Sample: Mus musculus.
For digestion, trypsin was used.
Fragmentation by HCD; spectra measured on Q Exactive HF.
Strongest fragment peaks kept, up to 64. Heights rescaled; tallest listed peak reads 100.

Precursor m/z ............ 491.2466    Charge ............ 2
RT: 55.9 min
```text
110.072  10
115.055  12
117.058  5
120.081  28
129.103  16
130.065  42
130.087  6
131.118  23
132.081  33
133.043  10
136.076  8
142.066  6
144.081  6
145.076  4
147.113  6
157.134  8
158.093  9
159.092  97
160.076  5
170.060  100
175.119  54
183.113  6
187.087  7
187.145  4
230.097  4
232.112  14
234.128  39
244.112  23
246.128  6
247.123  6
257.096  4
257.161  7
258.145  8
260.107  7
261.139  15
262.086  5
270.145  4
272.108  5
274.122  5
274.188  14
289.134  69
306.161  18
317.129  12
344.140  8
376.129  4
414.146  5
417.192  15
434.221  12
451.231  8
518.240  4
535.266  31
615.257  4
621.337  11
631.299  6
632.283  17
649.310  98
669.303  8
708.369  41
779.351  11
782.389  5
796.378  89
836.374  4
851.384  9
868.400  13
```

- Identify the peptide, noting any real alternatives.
  * LC(+57.02)SGLFER: 99%

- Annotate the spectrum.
  120.081 → imm. F
133.043 → imm. C(cam)
158.093 → y1-NH3
175.119 → y1
246.128 → a2
274.122 → b2
451.231 → y3
621.337 → y5
708.369 → y6
868.400 → y7

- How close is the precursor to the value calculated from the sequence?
  Against the calculated m/z of 491.2448, the error is +3.8 ppm.

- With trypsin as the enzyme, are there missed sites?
  Zero.

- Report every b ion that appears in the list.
  b2.